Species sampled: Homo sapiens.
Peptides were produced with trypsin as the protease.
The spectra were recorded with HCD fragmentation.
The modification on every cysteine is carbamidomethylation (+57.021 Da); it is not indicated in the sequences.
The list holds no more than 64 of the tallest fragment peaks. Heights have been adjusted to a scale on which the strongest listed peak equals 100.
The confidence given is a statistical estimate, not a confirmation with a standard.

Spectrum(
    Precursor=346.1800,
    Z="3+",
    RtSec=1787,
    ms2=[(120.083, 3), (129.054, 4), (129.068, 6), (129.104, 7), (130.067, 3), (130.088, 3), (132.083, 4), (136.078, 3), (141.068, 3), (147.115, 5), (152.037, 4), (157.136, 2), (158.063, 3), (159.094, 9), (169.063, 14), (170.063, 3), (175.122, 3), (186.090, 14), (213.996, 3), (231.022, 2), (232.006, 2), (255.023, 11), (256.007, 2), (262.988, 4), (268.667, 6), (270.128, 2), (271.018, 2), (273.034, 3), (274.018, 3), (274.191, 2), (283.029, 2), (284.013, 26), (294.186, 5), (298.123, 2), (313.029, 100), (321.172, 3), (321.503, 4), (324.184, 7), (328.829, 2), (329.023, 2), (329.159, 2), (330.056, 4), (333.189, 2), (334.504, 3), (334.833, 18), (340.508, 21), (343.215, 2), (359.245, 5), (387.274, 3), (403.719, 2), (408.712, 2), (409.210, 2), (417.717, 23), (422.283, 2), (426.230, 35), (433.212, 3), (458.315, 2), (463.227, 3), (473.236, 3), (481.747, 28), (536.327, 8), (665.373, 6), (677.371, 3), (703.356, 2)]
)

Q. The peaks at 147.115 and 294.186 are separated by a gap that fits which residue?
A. The spacing of 147.071 matches phenylalanine (F), whose residue mass is 147.068.

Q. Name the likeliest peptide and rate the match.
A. GQWENKFK
Match confidence: firm
Alternative assignments: -

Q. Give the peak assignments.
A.
147.115	y1
294.186	y2
422.283	y3
536.327	y4
268.667	y4 2+
665.373	y5
333.189	y5 2+
426.230	y6 2+
186.090	b2
129.104	y1-H2O
130.088	y1-NH3
324.184	y5-H2O 2+
417.717	y6-NH3 2+
481.747	y7-NH3 2+
169.063	b2-NH3
340.508	precursor-NH3 3+
120.083	imm(F)
159.094	imm(W)

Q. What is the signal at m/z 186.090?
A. The peak at m/z 186.090 is assigned to b2, which represents the first 2 residues (GQ), charge 1+.